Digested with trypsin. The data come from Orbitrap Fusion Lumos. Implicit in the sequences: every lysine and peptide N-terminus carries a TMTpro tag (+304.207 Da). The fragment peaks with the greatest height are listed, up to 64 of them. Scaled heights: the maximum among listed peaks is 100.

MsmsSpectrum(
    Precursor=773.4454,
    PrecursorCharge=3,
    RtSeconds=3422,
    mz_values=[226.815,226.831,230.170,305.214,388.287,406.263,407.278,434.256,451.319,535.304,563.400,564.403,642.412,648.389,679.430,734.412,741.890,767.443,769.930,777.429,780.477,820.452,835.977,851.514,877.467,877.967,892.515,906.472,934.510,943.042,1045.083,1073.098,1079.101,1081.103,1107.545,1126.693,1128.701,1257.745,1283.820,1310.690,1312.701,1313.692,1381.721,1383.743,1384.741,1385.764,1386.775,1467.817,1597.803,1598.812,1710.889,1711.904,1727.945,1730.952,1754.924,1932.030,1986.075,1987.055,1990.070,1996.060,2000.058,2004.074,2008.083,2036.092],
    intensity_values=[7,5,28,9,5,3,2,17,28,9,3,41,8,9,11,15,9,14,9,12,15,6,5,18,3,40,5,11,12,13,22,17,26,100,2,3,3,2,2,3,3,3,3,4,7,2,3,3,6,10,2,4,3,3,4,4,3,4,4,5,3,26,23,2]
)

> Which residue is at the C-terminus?
The residue is lysine (K).

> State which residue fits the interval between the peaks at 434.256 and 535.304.
Delta = 101.048; match: threonine (T) (residue mass 101.048).

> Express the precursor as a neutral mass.
2317.314 Da, obtained as 3 × (m/z − 1.00728).

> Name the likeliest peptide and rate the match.
ETLEEEKATDIK [99%]

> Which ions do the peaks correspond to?
305.214 intact tag, 406.263 a1, 434.256 b1, 451.319 y1, 535.304 b2, 564.403 y2, 642.412 y6++, 648.389 b3, 679.430 y3, 734.412 b7++, 767.443 precursor-H2O+++, 769.930 b8++, 777.429 b4, 780.477 y4, 820.452 b9++, 835.977 y9++, 851.514 y5, 877.967 b10++, 892.515 y10++, 906.472 b5, 934.510 b11++, 943.042 y11++, 1283.820 y6, 1467.817 b7, 1754.924 b10

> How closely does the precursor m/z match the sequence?
Calculation gives m/z 773.4472, hence an error of -2.4 ppm.

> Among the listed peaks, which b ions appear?
b1, b2, b3, b4, b5, b7, b8, b9, b10 and b11.

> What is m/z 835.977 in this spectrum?
At m/z 835.977: y9++, corresponding to the last 9 residues (EEEKATDIK), charge 2+.

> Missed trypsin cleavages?
1 left uncut: after K7.